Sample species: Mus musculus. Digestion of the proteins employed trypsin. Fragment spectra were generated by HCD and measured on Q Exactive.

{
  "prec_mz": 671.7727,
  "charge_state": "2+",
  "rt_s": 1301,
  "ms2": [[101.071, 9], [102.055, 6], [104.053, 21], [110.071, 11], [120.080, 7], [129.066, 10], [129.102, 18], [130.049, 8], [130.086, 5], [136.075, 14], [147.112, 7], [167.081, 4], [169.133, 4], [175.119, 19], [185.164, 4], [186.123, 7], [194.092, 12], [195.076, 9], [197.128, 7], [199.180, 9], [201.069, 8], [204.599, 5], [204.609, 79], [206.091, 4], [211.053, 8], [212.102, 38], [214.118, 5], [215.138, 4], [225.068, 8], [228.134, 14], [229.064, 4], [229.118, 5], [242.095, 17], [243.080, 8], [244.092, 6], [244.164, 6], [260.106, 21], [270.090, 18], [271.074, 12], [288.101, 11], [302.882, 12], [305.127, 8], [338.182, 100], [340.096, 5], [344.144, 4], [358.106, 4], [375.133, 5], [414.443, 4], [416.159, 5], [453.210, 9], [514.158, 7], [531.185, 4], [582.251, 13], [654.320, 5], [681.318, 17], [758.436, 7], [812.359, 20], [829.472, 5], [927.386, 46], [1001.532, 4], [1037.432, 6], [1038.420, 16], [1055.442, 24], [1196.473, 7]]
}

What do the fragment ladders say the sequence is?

The precursor is at m/z 671.7727, its charge is 2+, and its neutral mass is 1341.531 Da.

y ions in order from the C-terminus, measured from water plus a proton (19.018):
y1 175.119: +156.101 = R
y2 338.182: +163.063 = Y
y3 453.210: +115.028 = D
y4 582.251: +129.041 = E
y5 681.318: +99.067 = V
y6 812.359: +131.041 = M
y7 927.386: +115.027 = D
y8 1055.442: +128.056 = Q
Last y ion to MH+: 287.10 = an open gap

b ladder, read from the N-terminal end, beginning with a proton (1.007):
b(n) 288.101: +287.094 = an open gap
b(n) 416.159: +128.058 = Q
b(n) 531.185: +115.026 = D

So far the sequence reads [287.094 Da]QDMVEDYR, with masses in place of the unread parts.

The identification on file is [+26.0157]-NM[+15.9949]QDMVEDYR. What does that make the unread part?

The gap of 287.094 is [+26.0157]-NM[+15.9949], calculated 287.094.
Its calculated mass is 1341.533 Da, and the precursor gives 1341.531.

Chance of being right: 85%
Peak identities:
y2 338.182
y7 927.386
y8 1055.442
a2 260.106
imm M 104.053
y6 812.359
y1 175.119
b2-H2O 270.090
y5 681.318
y8-NH3 1038.420
imm Y 136.075
y4 582.251
b2-NH3 271.074
b2 288.101
y3 453.210
imm Q 101.071
b4-NH3 514.158
imm E 102.055
y8-H2O 1037.432
internal-QD 244.092
b3 416.159
internal-VE 229.118
internal-QDM 375.133
b4 531.185
internal-VED 344.144